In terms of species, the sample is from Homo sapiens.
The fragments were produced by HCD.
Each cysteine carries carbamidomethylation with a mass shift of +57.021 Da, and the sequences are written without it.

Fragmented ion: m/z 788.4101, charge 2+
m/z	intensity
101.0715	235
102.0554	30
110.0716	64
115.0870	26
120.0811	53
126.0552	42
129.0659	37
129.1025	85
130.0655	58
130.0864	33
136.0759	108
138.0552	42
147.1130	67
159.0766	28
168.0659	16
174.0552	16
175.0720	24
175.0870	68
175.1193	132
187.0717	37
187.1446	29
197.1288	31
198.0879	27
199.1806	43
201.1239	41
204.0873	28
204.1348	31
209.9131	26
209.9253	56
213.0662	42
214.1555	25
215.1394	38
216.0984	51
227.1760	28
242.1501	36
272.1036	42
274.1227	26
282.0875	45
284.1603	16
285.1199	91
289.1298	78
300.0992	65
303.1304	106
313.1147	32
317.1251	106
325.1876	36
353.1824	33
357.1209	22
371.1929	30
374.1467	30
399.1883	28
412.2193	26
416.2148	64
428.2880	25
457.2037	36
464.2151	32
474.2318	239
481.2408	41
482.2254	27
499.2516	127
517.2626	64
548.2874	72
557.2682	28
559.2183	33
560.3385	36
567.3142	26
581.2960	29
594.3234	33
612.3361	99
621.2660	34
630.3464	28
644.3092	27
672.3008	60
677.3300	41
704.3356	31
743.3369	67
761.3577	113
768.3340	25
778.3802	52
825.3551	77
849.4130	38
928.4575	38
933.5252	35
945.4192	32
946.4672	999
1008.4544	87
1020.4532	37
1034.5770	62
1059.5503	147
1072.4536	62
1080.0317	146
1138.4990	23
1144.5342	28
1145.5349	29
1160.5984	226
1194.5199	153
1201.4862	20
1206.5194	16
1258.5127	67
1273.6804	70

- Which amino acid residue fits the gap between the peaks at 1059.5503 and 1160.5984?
  Measured gap 101.0481 versus residue mass 101.0477: a match to threonine (T).

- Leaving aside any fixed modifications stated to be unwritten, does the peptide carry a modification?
  Yes, specifically deamidation on Q10.

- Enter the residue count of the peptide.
  The peptide has 15 residues.

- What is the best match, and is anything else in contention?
  SSQLTLPATQ[Deamidated]CLAGK
ID confidence: almost certain, 99%
Next best: none

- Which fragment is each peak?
  - 101.0715: Imm-Q
- 129.1025: y1-H2O
- 130.0864: y1-NH3
- 147.1130: y1
- 175.0720: b2
- 204.1348: y2
- 242.1501: LAG internal
- 285.1199: b3-H2O
- 303.1304: b3
- 399.1883: b4-NH3
- 416.2148: b4
- 499.2516: b5-H2O
- 517.2626: b5
- 548.2874: y5
- 559.2183: PATQ[Deamidated]C internal
- 612.3361: b6-H2O
- 630.3464: b6
- 672.3008: PATQ[Deamidated]CL internal
- 677.3300: y6
- 761.3577: y7-NH3
- 778.3802: y7
- 849.4130: y8
- 928.4575: y9-H2O
- 946.4672: y9
- 1059.5503: y10
- 1160.5984: y11
- 1273.6804: y12